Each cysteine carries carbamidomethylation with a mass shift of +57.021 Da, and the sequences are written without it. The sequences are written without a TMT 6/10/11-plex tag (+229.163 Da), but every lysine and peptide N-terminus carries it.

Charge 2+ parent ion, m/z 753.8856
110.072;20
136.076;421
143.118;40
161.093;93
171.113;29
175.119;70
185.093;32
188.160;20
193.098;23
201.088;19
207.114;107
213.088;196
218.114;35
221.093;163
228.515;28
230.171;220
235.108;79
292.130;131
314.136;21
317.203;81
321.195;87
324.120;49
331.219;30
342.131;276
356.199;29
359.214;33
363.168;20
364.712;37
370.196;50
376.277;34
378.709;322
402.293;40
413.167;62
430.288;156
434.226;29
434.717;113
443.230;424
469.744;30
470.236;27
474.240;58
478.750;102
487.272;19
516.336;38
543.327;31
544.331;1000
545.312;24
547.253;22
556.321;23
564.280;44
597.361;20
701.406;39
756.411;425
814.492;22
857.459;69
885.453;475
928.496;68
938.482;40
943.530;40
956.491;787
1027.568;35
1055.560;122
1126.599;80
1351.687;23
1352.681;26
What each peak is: y2 +AA 161.093, y3 +G 218.114, b1 +S 317.203, b2 +I 430.288, b3 +N 544.331, b5 +PD 756.411, b6 +E 885.453, b7 +A 956.491, b8 +V 1055.560, b9 +A 1126.599, y4-H2O 363.168, b7-H2O 938.482, a2 402.293, a3 516.336, a6 857.459, a7 928.496, a8 1027.568, int AV-CO 143.118, int AV 171.113, int PD-CO 185.093, int YG-CO 193.098, int EA 201.088, int AY-CO 207.114, int PD 213.088, int YG 221.093, int AY 235.108, int AYG 292.130, int PDE-H2O 324.120, int PDE 342.131, int PDEA 413.167, immonium Y 136.076, whole tag 230.171
Proposed peptide: SINPDEAVAYGAA
Match probability: 99%
PTMs: only the fixed ones
Molecular formula: C63[13C]4H104N15[15N]O23
Calculated monoisotopic mass: 1505.7565 Da
Precursor mass error: +0.1 ppm
Bond coverage: 10 of 12
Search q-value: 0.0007
Stretches of unproven order: P4-D5

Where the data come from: Sample from Saccharomyces cerevisiae. The sample: strain: BY4743 (diploid); material: isolated nuclei. Digestion protease: trypsin. Instrument = Q Exactive.